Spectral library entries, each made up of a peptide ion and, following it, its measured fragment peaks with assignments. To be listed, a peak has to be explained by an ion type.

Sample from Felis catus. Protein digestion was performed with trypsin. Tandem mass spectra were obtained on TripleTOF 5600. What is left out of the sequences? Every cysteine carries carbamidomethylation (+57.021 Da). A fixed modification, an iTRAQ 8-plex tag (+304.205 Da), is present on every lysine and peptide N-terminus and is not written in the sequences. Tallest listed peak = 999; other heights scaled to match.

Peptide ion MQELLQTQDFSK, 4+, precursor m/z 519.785
104.053 162 immonium M
305.211 601 whole tag
436.251 681 b1+
451.316 999 y1+
538.350 589 y2+
564.314 307 b2+
665.372 220 a3+
693.364 872 b3+
806.447 323 b4+
Confidence: 98%

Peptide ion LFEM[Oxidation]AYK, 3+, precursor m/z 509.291
136.076 570 immonium Y
305.209 481 whole tag
390.304 118 a1+
418.290 643 b1+
451.318 999 y1+
537.370 176 a2+
565.367 368 b2+
614.390 92 y2+
666.416 91 a3+
685.415 112 y3+
694.399 322 b3+
841.440 108 b4+
Confidence: 98%

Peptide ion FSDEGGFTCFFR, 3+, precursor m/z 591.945
102.054 244 immonium E
133.043 159 immonium C(cam)
158.093 202 y1-NH3+
175.116 438 y1+
262.083 194 int TC
280.109 168 int CF-CO
305.160 421 y2-NH3+
308.107 150 int CF
322.184 447 y2+
424.285 295 a1+
452.232 201 y3-NH3+
452.279 831 b1+
469.248 412 y3+
521.299 167 b2-H2O+
539.321 223 b2+
612.270 225 y4-NH3+
629.288 690 y4+
654.338 999 b3+
730.331 991 y5+
840.391 210 b5+
897.433 176 b6+
934.432 205 y7+
991.443 343 y8+
1102.472 171 y9-H2O+
Confidence: 99%

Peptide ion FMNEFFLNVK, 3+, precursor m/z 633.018
424.282 239 a1+
451.317 999 y1+
452.279 362 b1+
550.387 113 y2+
583.322 324 b2+
647.395 163 y3-NH3+
664.426 312 y3+
777.507 126 y4+
826.407 439 b4+
973.462 162 b5+
1120.527 213 b6+
Confidence: 99%